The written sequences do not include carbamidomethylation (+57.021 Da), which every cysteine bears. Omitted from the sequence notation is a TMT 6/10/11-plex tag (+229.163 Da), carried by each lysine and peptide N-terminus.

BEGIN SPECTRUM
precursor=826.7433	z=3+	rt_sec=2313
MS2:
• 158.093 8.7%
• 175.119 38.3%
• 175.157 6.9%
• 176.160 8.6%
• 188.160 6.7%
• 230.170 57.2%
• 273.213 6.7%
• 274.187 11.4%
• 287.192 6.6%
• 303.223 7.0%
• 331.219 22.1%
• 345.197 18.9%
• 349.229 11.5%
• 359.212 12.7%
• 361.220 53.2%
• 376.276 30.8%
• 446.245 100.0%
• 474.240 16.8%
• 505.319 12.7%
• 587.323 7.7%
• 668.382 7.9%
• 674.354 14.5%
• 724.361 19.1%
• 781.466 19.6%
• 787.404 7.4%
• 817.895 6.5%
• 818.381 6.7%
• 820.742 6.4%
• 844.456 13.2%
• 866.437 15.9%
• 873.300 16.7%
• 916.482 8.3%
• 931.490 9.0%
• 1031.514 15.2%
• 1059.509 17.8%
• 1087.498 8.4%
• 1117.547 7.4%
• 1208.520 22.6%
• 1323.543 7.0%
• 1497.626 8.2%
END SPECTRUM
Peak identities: 158.093: y1-NH3, 175.119: y1, 230.170: intact tag, 345.197: b1, 361.220: y3, 446.245: a2, 474.240: b2, 587.323: b3, 674.354: b4, 724.361: y14²⁺, 817.895: b13²⁺, 820.742: parent-H2O³⁺, 844.456: y8, 916.482: b6, 931.490: y9, 1031.514: b7, 1059.509: b18²⁺, 1117.547: y11
Interpretation: DELSLEDSSRGESPVTADVSR, 99%
Mods: only the fixed ones
Elemental formula: C98[13C]4H169N28[15N]O42
Calculated monoisotopic mass: 2477.2084 Da
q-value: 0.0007
Residues whose order the peaks leave open: L5-E6, S8-R10, G11-E12, P14-D18, V19-S20

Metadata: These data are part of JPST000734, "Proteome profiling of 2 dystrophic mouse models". Sampled organism(s): Mus musculus. Sample details: strain: C57BL/6 background; material: tibialis anterior muscle; health: mixed: healthy and Duchenne muscular dystrophy models; time: 80 weeks of age; multiplexed genotypes: wild type, mdx, mdx52 (3 mice each); fraction: IEF fraction 08. Digestion protease: trypsin. Mass spectrometer Q Exactive, fragmentation HCD.